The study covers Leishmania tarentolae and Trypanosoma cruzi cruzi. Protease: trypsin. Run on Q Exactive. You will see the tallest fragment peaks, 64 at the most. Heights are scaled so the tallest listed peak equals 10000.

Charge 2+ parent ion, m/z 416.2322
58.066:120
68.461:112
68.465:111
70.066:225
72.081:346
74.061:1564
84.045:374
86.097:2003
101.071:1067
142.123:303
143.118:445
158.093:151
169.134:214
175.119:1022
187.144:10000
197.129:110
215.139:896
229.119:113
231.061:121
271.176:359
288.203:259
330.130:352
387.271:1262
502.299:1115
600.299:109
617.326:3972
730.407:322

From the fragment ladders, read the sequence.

The neutral mass is 830.450 Da for the 2+ precursor at m/z 416.2322.

y ions: C-terminus first, starting mass water plus a proton (19.018):
y1 175.119: +156.101 = R
y2 288.203: +113.084 = L/I
y3 387.271: +99.068 = V
y4 502.299: +115.028 = D
y5 617.326: +115.027 = D
y6 730.407: +113.081 = L/I
Gap between the last y ion and the whole peptide (MH+): 101.05 = T

The sequence assigned to this spectrum is TLDDVLR, and its computed mass is 830.450 Da. The ladders do not distinguish L from I.

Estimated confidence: high, 99%
Annotation: y1 +R 175.12, y2 +L 288.20, y3 +V 387.27, y4 +D 502.30, y5 +D 617.33, y6 +L 730.41, b2 +TL 215.14, y1-NH3 158.09, y2-NH3 271.18, y5-NH3 600.30, b2-H2O 197.13, a1 74.06, a2 187.14, LD internal 229.12, DD internal 231.06, DDV internal 330.13, imm. V 72.08, imm. L/I 86.10